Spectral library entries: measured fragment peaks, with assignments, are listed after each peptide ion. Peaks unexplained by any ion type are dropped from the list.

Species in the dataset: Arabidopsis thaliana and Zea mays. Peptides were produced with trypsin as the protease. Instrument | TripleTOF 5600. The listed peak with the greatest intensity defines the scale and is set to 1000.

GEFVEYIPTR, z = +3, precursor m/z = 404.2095
276.161|72 y2
355.217|108 y3-H2O
373.218|1000 y3
433.200|108 b4
562.248|108 b5
649.373|144 y5
707.304|72 b6-H2O
725.305|476 b6
778.424|502 y6
Assignment confidence: 0.98